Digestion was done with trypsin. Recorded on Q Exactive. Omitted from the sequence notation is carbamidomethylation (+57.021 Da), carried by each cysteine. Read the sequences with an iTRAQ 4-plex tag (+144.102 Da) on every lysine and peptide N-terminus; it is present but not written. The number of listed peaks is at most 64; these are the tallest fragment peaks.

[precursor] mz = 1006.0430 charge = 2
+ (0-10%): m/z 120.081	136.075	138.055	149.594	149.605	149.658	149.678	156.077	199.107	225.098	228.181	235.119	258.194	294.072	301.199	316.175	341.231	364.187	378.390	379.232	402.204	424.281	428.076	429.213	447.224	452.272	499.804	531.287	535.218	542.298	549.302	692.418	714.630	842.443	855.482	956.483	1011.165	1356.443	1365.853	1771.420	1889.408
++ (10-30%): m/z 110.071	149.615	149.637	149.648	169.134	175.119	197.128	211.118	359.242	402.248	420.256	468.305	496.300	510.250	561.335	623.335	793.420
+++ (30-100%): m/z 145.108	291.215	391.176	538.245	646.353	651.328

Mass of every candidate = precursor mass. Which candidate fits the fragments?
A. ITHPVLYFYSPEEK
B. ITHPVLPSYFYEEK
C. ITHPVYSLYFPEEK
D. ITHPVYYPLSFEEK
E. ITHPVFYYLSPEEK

Chosen: C (ITHPVYSLYFPEEK).

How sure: near certain, 99%
Fragment annotation:
imm H	110.07
imm F	120.08
imm Y	136.08
tag ion	145.11
int(PV-CO)	169.13
int(PV)	197.13
int(HP)	235.12
b1	258.19
y1	291.22
b2-H2O	341.23
b2	359.24
int(YSL)	364.19
y2-H2O	402.25
y2	420.26
int(PVYS)	447.22
a3	468.31
b3	496.30
y3-H2O	531.29
y3	549.30
y4	646.35
y9-H2O²⁺	651.33
b5	692.42
y5	793.42
b6	855.48
y6	956.48